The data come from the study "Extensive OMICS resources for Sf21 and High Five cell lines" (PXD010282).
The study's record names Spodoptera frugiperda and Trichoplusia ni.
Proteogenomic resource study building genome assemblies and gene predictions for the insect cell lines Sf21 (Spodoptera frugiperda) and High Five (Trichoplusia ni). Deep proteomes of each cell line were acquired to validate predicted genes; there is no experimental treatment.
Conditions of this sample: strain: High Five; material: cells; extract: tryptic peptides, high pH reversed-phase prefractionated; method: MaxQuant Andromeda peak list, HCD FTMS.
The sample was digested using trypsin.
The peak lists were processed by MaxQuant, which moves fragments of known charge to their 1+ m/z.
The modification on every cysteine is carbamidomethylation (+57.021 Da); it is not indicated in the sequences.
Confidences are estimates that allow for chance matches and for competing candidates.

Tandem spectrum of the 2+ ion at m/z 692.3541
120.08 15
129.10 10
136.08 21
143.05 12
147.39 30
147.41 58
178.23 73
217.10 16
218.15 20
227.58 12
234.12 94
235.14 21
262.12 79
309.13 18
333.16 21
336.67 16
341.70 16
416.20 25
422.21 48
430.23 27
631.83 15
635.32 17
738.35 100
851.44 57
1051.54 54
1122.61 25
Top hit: NFATVIGHNPDAK, firm, 99%
PTMs: none; Calculated monoisotopic mass: 1382.6943 Da; Matched intensity: 66%; Bonds covered: 7 of 12; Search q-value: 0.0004; Protein: Large ribosomal subunit protein uL2 (RpL8, Q95V39); Residues: 132-144; Taxon: Spodoptera frugiperda; Termini: one end was not made by the enzyme
Explained peaks:
120.08,Imm-F
129.10,y1-H2O
218.15,y2
234.12,a2
262.12,b2
309.13,GHN internal
333.16,b3
416.20,b4-H2O
422.21,IGHN internal
430.23,y4
738.35,y7
851.44,y8
1051.54,b10
1122.61,y11